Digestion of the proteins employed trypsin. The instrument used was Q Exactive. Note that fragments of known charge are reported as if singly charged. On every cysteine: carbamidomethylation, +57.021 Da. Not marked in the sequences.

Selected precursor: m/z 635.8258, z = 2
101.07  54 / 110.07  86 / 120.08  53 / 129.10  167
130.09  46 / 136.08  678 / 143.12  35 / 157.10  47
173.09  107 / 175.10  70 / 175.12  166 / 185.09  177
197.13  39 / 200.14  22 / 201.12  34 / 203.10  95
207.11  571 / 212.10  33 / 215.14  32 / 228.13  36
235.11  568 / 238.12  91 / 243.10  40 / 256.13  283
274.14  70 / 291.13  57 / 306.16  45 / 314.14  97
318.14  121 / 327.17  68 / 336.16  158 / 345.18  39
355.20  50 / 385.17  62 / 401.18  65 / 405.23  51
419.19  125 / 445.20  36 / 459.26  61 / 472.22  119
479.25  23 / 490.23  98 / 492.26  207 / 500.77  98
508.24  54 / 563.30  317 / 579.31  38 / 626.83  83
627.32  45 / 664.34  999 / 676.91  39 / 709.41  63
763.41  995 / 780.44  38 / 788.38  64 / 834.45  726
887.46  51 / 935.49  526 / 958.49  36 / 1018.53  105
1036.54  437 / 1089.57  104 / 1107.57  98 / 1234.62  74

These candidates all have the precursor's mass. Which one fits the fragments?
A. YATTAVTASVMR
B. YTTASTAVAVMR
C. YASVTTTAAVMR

Chosen: A (YATTAVTASVMR). Matched b and y ions by option: 14 for A, 5 for B and 6 for C.

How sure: high, 99%
Assigned peaks: 136.08 [imm Y]; 173.09 [int AT]; 175.12 [y1]; 185.09 [int TT-H2O]; 201.12 [int VT]; 203.10 [int TT]; 207.11 [a2]; 235.11 [b2]; 256.13 [int ATT-H2O]; 274.14 [int ATT]; 306.16 [y2]; 318.14 [b3-H2O]; 336.16 [b3]; 345.18 [int ATTA]; 405.23 [y3]; 419.19 [b4-H2O]; 490.23 [b5-H2O]; 492.26 [y4]; 508.24 [b5]; 563.30 [y5]; 664.34 [y6]; 763.41 [y7]; 834.45 [y8]; 935.49 [y9]; 1018.53 [y10-H2O]; 1036.54 [y10]; 1089.57 [y11-H2O]; 1107.57 [y11]